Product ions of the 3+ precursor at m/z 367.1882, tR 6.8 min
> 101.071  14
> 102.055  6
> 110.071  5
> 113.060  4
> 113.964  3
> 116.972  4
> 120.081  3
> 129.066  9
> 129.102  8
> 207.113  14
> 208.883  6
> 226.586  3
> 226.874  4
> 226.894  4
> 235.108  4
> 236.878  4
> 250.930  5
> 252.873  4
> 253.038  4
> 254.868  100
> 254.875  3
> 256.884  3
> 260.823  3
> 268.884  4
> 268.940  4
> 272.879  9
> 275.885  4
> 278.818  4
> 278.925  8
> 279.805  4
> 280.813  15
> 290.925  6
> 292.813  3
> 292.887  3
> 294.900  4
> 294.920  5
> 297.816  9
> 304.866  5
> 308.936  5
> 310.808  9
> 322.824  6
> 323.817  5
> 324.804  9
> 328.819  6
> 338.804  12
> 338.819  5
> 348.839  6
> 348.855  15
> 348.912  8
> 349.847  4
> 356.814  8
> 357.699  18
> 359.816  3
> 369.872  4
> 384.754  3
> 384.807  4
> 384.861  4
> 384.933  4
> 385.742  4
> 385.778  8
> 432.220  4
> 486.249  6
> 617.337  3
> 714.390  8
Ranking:
#1 GAAGEPGKAGER 90%
Calculated mass: 1098.5418 Da
Precursor error: +0.9 ppm
Intensity explained: 14%
Backbone bonds with an ion: 4 of 11
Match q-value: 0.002
Source protein: Collagen alpha-1(I) chain (COL1A1, P02452)
Location: 587-598
Taxon: Homo sapiens
Order not shown by the fragments: G1-A2, A3-E5, G7-K8, A9-R12
Peak assignments: y7++ (357.699); a2+ (101.071); b2+ (129.066); y7+ (714.390); y10++ (486.249); immonium E (102.055); y4+ (432.220); y6+ (617.337)

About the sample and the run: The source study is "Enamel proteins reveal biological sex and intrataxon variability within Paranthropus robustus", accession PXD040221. Sample conditions: run type: blank; method: EASY-nLC 1200, 77 min gradient, Orbitrap Exploris 480, DDA positive mode. Proteins were subjected to digestion with trypsin. The fragmentation method was HCD.